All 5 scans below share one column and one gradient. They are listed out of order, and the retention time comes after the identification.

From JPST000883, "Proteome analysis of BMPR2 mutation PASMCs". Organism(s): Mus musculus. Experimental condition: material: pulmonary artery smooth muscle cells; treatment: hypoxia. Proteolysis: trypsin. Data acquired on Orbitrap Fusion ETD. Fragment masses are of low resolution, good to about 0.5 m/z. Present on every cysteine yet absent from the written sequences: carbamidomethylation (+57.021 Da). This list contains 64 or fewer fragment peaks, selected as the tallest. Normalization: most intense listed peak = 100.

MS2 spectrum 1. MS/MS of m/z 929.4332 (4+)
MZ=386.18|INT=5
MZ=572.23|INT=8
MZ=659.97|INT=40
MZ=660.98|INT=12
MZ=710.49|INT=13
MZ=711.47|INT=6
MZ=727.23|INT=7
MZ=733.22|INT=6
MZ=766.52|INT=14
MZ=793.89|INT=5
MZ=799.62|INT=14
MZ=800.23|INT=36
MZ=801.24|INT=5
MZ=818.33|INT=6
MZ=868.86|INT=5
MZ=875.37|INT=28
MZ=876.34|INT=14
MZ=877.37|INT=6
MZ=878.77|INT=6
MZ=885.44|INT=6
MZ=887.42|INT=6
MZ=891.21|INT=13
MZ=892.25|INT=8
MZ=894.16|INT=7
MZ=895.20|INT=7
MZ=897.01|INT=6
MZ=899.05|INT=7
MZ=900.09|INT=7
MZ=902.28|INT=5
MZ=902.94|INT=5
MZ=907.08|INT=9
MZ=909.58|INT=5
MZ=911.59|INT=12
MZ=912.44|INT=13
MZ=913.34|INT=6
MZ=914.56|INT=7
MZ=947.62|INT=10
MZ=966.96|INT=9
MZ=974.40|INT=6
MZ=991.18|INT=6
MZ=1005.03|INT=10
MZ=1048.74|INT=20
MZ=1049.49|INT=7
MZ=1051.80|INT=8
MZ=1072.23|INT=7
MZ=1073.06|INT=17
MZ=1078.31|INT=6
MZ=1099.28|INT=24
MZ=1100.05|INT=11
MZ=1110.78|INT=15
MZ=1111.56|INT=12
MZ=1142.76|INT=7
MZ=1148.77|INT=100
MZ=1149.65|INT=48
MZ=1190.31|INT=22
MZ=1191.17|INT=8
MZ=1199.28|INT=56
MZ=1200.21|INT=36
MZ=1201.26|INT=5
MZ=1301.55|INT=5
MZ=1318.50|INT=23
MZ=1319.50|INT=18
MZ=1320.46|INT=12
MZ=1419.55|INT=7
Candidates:
  LEPRPSVAEVPYRNQEDSEVTPSCVGDMADNPR [0.99]
Fragment matches:
b20++ or b31+++ 1148.77
b21++ 1199.28
y12++ 659.97
y8+ 875.37
b19++ 1099.28
y12+ 1318.50
b21-H2O++ 1190.31
b28+++ 1048.74
y12+ iso1 1319.50
b30+++ or y20++ 1110.78
y8+ iso1 876.34
y13++ 710.49
b25+++ 947.62
b27+++ 1005.03
y5+ 572.23
y13+ 1419.55
y9+ 974.40
b17++ 991.18
y7+ 818.33
y3+ 386.18
y12-NH3+ 1301.55
RT: 41.4 min

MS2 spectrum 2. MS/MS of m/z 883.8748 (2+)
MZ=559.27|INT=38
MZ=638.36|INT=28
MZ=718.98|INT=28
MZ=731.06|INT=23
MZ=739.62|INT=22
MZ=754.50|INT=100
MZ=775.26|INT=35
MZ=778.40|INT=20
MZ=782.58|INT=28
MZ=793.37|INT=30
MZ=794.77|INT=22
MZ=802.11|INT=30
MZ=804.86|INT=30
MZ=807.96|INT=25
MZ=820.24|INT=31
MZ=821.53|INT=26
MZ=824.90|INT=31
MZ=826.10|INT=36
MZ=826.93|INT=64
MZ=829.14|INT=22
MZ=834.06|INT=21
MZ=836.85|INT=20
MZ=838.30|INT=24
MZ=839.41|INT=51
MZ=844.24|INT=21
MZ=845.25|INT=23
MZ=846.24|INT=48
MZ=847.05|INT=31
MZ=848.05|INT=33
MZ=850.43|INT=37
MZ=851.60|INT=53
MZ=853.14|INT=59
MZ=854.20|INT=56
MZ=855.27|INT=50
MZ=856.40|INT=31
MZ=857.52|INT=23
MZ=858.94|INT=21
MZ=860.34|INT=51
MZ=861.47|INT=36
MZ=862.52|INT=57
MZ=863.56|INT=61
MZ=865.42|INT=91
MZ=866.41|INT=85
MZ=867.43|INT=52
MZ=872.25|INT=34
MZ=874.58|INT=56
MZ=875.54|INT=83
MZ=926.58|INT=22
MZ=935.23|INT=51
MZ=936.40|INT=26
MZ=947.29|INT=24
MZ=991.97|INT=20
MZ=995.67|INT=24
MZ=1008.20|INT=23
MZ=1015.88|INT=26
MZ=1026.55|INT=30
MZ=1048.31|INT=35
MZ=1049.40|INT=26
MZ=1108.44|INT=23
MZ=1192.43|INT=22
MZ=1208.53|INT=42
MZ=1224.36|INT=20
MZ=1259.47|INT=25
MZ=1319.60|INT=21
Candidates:
  CVNGQCICHEGFTGK [0.99]
Fragment matches:
y13++ 754.50
parent-H2O++ 874.58
y8+ 935.23
y10+ 1208.53
b5+ 559.27
y9+ 1048.31
y7+ 775.26
y6+ 638.36
b6+ 718.98
y8+ iso1 936.40
y9+ iso1 1049.40
RT: 22.0 min

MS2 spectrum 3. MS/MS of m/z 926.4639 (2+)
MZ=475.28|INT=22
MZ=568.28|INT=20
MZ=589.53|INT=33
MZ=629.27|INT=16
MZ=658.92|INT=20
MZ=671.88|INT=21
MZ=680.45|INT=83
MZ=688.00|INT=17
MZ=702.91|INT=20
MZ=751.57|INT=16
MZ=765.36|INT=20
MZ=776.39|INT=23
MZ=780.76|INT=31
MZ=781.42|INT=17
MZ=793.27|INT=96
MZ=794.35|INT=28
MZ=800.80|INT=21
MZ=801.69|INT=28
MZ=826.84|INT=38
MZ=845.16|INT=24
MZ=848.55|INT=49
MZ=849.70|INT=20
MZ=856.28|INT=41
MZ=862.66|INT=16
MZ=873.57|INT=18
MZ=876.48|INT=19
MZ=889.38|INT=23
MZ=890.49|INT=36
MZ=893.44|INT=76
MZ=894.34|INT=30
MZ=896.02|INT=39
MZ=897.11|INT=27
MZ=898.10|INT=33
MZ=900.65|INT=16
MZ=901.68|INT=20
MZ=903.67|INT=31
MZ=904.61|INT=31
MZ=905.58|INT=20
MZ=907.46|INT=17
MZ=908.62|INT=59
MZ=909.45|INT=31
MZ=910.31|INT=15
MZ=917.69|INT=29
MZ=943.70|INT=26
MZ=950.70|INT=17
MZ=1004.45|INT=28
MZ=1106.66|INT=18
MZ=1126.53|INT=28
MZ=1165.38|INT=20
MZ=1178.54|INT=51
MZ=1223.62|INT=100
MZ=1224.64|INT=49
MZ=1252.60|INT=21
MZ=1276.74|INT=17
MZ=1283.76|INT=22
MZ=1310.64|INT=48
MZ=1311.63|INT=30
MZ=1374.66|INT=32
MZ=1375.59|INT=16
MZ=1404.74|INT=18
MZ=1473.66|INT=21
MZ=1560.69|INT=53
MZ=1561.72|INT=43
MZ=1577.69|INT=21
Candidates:
  YKSYSPYDMLESIKK [0.99]
Fragment matches:
y10+ 1223.62
y13+ 1560.69
y10+ iso1 1224.64
y7+ 848.55
y11+ 1310.64
y13+ iso1 1561.72
y11+ iso1 1311.63
parent-H2O++ 917.69
b8+ 1004.45
y9+ 1126.53
y14++ 845.16
b7+ 889.38
y4+ 475.28
y12+ 1473.66
b13+ 1577.69
b9++ 568.28
y7+ iso1 849.70
b5+ 629.27
RT: 52.6 min

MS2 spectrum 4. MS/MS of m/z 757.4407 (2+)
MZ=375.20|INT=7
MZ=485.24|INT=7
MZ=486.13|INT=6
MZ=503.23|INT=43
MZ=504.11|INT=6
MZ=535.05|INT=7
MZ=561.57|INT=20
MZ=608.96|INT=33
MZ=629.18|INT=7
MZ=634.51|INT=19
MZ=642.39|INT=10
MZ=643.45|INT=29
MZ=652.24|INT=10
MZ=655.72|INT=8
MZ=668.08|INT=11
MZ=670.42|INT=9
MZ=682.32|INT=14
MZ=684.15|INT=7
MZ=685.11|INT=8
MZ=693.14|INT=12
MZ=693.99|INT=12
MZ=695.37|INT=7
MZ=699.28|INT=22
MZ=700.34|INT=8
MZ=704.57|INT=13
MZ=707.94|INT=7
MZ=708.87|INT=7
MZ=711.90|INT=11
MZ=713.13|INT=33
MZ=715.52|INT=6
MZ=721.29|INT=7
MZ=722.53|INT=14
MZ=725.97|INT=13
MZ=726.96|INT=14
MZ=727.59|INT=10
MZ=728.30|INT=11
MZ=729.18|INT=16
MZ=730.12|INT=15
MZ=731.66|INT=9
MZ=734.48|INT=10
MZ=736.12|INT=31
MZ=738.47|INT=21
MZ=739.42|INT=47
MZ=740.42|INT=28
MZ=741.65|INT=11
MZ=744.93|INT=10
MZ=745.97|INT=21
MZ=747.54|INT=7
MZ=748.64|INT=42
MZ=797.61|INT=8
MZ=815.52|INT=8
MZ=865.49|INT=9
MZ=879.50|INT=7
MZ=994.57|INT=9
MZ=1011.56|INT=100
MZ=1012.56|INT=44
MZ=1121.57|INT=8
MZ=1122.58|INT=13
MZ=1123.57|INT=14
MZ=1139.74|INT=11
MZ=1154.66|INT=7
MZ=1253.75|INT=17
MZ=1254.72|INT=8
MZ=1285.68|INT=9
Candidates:
  VFKQPSKPEIVNK [0.99]
Fragment matches:
y9+ 1011.56
y9+ iso1 1012.56
b4+ 503.23
parent-H2O++ 748.64
y6+ 699.28
y11++ 634.51
b11+ 1253.75
y6-NH3+ 682.32
y10-NH3+ 1122.58
y10+ 1139.74
b6-NH3+ 670.42
y9-NH3+ 994.57
b7+ 815.52
y6+ iso1 700.34
y10-H2O+ 1121.57
b11+ iso1 1254.72
y12++ 707.94
b3+ 375.20
b4-H2O+ 485.24
b10+ 1154.66
b4+ iso1 504.11
RT: 17.4 min

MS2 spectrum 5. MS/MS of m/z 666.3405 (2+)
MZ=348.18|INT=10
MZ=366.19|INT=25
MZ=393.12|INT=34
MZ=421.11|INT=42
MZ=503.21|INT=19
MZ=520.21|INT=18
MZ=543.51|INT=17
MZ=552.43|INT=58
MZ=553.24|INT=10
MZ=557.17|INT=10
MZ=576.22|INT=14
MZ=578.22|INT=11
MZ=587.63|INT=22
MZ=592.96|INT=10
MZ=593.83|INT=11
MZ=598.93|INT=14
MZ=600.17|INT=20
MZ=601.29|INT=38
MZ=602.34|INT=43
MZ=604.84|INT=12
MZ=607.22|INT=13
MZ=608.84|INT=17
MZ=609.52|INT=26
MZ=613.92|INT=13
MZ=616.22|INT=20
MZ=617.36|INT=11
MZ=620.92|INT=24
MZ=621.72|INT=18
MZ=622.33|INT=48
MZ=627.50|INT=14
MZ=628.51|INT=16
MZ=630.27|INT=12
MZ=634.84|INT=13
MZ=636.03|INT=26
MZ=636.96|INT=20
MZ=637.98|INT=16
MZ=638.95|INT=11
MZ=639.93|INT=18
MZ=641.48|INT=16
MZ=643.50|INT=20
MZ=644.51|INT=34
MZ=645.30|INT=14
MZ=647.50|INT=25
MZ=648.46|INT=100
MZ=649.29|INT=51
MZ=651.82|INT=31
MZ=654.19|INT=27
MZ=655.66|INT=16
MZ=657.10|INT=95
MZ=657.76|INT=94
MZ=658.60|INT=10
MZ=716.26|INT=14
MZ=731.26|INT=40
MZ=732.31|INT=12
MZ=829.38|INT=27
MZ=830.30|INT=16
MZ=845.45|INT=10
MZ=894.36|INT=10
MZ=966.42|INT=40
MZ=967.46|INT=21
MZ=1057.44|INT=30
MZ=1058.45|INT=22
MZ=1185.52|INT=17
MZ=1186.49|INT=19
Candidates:
  DIHHIDYYKK [0.99]
Fragment matches:
parent-H2O++ 657.10
y8++ 552.43
y7+ 966.42
b6+ 731.26
y4+ 601.29
b8+ 1057.44
y6+ 829.38
b3+ 366.19
b8+ iso1 1058.45
y7+ iso1 967.46
b5+ 616.22
b4+ 503.21
y9++ 608.84
b9+ 1185.52
y6+ iso1 830.30
y5+ 716.26
b6+ iso1 732.31
b7+ 894.36
b3-H2O+ 348.18
RT: 14.0 min